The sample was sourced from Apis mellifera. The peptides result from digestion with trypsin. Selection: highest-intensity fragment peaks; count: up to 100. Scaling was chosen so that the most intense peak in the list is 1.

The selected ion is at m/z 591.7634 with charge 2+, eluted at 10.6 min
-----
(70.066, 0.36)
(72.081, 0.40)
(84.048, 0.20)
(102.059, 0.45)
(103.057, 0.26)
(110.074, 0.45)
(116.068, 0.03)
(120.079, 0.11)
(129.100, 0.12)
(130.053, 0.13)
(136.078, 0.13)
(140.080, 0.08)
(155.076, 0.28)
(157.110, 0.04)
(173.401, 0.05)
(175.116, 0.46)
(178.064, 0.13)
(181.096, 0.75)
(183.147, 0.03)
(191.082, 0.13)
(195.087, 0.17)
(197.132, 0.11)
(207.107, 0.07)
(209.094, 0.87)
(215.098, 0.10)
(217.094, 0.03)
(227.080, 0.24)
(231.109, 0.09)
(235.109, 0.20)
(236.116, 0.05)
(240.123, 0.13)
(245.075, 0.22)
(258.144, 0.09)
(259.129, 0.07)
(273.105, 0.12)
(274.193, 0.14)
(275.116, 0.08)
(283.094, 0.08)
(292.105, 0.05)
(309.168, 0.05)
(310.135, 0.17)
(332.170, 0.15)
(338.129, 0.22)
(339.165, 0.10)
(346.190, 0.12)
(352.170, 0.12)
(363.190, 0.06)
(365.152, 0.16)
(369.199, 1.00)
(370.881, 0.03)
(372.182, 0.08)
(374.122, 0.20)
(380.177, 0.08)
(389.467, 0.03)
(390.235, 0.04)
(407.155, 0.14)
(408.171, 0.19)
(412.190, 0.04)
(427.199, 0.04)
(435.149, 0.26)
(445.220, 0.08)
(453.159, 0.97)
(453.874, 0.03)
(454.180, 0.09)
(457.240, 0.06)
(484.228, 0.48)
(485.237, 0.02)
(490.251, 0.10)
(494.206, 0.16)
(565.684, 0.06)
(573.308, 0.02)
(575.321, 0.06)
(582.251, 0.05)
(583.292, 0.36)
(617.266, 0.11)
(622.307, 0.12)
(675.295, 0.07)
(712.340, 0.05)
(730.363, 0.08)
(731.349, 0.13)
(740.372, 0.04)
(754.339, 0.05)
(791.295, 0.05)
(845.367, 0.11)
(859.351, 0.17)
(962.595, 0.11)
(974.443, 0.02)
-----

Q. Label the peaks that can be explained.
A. 175.116 = y(1), 369.199 = y(3), 484.228 = y(4), 583.292 = y(5), 730.363 = y(6), 845.367 = y(7), 974.443 = y(8), 209.094 = b(2), 338.129 = b(3), 453.159 = b(4), 157.110 = y(1)-H2O, 352.170 = y(3)-NH3, 712.340 = y(6)-H2O, 191.082 = b(2)-H2O, 435.149 = b(4)-H2O, 181.096 = a(2), 310.135 = a(3), 195.087 = internal GH, 215.098 = internal VD, 245.075 = internal ED, 70.066 = immonium P, 72.081 = immonium V, 110.074 = immonium H, 120.079 = immonium F, 485.237 = y(4)+i

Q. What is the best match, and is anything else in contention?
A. (pyro)-QPEDFVDGHR [99%]